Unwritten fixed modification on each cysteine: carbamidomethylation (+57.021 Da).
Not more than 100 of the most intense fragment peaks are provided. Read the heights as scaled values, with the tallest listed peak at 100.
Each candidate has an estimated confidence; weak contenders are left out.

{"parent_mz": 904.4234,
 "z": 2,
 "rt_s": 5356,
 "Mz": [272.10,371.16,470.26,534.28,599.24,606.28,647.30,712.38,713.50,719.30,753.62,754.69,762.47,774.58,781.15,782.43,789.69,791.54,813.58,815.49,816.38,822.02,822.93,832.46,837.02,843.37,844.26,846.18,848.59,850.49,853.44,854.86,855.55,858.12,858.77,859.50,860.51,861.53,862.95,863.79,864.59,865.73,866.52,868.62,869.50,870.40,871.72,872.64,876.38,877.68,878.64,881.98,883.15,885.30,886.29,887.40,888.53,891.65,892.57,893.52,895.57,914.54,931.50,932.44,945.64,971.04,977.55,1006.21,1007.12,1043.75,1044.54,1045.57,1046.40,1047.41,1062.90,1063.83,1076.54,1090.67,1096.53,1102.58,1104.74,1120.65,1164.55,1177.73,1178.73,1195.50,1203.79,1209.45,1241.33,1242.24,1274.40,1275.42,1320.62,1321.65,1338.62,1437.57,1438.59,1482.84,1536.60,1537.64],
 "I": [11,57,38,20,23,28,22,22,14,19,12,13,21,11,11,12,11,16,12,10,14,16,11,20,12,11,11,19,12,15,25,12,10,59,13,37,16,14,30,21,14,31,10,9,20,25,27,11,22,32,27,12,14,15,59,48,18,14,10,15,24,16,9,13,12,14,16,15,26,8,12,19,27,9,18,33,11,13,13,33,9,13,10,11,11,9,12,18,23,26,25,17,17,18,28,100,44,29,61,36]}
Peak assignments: 1437.57 = b12, 1536.60 = b13, 371.16 = y3, 1438.59 = b12 iso1, 1537.64 = b13 iso1, 1046.40 = b9, 1274.40 = b11, 895.57 = prec-18^2+, 647.30 = y5, 762.47 = y6, 534.28 = y4, 1275.42 = b11 iso1, 816.38 = b7, 843.37 = y7-18, 272.10 = y2, 1164.55 = y10, 1047.41 = b9 iso1
ID: (ac)-MQNEVGDMVDLYVPR, probability 99%
Mods: acetylation on the N-terminus
Theoretical neutral mass: 1806.8281 Da
Precursor error: +2.3 ppm
Intensity explained: 25%
Bonds covered: 7 of 14
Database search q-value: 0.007
Measured neutral mass: 1806.832 Da

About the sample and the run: The peptides result from digestion with trypsin. How were the ions fragmented? By CID. Fragments were measured at unit resolution, so match them within 0.5 m/z.